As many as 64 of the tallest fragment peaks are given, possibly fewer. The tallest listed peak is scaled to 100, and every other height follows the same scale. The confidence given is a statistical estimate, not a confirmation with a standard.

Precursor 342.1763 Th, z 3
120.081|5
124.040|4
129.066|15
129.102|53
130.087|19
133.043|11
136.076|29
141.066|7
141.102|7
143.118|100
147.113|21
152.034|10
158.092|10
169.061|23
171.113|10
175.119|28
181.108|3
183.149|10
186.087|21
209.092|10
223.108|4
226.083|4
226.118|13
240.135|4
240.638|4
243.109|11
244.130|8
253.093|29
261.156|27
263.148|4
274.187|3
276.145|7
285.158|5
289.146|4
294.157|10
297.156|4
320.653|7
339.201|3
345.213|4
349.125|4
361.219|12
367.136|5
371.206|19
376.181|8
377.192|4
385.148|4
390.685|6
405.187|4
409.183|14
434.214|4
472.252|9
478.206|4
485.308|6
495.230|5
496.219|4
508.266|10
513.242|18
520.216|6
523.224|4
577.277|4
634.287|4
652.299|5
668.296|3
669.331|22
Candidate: GLGQGVHDNK 99%
PTMs: none | Molecular formula: C42H69N15O15 | Calculated monoisotopic mass: 1023.5098 Da | Intensity explained: 47% | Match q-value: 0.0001 | From protein: Alpha-mannosidase 2 (Man2a1, P27046) | Location: 966-975 | Neutral mass: 1023.507 Da | Residues whose order the peaks leave open: G1-L2, G3-Q4, G5-V6
Fragment ions: 129.102 (y1-H2O), 130.087 (y1-NH3), 143.118 (a2), 147.113 (y1), 171.113 (b2), 243.109 (GQG internal), 244.130 (y2-NH3), 261.156 (y2), 285.158 (QGV internal), 294.157 (GVH internal), 367.136 (HDN internal), 376.181 (y3), 390.685 (y7-NH3(2+)), 409.183 (GVHD internal), 495.230 (y4-H2O), 496.219 (y4-NH3), 513.242 (y4), 652.299 (y6-NH3), 669.331 (y6)

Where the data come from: The biological material was derived from Mus musculus. The sample: material: prostate; treatment: untreated; time: 8 weeks. Cleaved with trypsin. The fragmentation method was HCD, and the measurements were made on Q Exactive.